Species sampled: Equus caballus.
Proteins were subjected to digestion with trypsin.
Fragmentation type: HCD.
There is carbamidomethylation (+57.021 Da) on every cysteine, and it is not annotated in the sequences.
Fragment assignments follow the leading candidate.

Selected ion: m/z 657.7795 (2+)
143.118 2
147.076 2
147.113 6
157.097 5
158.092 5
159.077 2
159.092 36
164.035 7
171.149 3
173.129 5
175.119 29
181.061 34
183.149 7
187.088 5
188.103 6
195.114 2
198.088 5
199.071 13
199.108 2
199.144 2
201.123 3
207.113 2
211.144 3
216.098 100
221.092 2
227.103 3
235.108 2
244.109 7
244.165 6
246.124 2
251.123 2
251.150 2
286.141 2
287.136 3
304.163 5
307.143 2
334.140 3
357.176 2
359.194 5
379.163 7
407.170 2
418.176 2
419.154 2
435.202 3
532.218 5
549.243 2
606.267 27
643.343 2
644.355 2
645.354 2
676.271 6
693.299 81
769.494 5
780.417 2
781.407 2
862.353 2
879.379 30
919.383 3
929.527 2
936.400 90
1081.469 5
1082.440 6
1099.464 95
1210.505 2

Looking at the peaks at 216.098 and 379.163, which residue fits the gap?
gap=163.065; residue=tyrosine (Y); residue mass=163.063

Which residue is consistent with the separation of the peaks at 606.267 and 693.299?
The spacing comes out at 87.032. That corresponds to serine (S), residue mass 87.032.

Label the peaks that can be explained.
175.119 y1, 304.163 y2, 435.202 y3, 549.243 y4, 606.267 y5, 693.299 y6, 879.379 y7, 936.400 y8, 1099.464 y9, 216.098 b2, 379.163 b3, 158.092 y1-NH3, 287.136 y2-NH3, 532.218 y4-NH3, 676.271 y6-NH3, 1082.440 y9-NH3, 1210.505 y10-NH3, 198.088 b2-H2O, 199.071 b2-NH3, 418.176 b4-H2O, 419.154 b4-NH3, 862.353 b8-H2O, 188.103 a2, 221.092 internal-YG, 244.109 internal-GW, 407.170 internal-YGW, 159.092 immonium W

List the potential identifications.
SQYGWSGNMER
Probability: 0.99
Other candidates: nothing close

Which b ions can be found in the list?
b2 and b3.